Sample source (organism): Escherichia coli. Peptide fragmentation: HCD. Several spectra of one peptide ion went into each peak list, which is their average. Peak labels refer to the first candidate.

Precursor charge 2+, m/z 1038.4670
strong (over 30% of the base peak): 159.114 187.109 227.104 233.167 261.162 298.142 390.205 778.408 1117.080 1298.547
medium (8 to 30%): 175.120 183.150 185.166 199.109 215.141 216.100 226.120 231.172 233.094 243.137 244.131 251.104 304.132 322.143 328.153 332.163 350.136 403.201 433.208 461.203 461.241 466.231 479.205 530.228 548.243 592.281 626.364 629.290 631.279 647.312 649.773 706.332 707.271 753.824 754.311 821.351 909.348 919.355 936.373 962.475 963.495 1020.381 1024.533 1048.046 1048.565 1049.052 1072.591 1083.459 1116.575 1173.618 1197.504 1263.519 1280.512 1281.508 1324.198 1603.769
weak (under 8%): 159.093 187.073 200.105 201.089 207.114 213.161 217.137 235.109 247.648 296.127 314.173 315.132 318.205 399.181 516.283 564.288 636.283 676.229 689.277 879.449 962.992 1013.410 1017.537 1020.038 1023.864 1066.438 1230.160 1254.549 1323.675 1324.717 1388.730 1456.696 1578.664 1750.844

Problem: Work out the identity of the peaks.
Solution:
y2-H2O	213.161
y2	231.172
a2	233.167
b2	261.162
internal PEA	298.142
internal AYS-H2O	304.132
internal IEA	314.173
y3	318.205
internal AYS	322.143
internal TPE	328.153
b3	390.205
internal PEAY	461.203
b4	461.241
internal PEAYS	548.243
a5	564.288
b5	592.281
internal PEAYSV	647.312
b6	706.332
y7	778.408
b7	821.351
y8	879.449
b8-NH3	919.355
b8	936.373
b9-NH3	1066.438
b9	1083.459
b10	1197.504
b11-H2O	1280.512
b11-NH3	1281.508
b11	1298.547
b14-NH3	1578.664

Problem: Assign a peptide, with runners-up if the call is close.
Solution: FIEAMNDDFNTPEAYSVL [99%]